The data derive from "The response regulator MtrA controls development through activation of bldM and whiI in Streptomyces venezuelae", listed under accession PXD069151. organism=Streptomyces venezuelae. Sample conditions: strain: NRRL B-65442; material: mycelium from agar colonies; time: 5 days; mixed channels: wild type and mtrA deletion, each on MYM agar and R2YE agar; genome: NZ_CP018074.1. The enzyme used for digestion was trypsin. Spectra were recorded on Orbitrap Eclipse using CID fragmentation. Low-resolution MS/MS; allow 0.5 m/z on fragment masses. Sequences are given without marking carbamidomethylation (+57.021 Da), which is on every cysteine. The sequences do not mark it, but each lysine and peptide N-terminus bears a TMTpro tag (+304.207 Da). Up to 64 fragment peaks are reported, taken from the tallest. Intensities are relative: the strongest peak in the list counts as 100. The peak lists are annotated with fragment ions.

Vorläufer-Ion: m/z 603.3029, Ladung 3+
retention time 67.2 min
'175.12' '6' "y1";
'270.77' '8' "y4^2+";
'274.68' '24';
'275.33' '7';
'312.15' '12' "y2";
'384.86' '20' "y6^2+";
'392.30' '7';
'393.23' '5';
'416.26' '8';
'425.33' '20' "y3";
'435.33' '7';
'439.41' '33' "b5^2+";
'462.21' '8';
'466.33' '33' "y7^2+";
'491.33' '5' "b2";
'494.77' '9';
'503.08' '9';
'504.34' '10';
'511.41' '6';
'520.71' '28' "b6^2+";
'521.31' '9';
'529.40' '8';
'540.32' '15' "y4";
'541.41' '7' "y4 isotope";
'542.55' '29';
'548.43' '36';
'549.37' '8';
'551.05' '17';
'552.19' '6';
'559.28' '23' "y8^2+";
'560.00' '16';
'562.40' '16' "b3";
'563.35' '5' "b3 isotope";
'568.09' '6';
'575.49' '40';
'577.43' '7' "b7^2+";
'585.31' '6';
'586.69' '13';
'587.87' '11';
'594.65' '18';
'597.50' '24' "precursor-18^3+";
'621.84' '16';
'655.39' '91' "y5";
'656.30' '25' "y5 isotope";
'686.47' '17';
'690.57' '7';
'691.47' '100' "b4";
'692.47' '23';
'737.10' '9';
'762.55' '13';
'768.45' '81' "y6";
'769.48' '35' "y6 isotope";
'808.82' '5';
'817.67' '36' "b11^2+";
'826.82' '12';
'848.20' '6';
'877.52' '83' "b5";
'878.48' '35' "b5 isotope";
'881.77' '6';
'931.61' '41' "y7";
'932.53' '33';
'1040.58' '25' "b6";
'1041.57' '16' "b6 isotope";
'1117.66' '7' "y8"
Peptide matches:
1. EGAEWYLDDLHR [99%]
Mods: only the fixed ones
Elemental formula: C75[13C]7H119N19[15N]2O25
Calculated monoisotopic mass: 1806.8862 Da
Backbone bonds with an ion: 10 of 11
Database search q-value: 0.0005
Protein: DNA alkylation response protein (DEJ46_37185, A0A5P2B0Q4)
Residues: 42-53
Taxon: Streptomyces venezuelae
Residues whose order the peaks leave open: E1-G2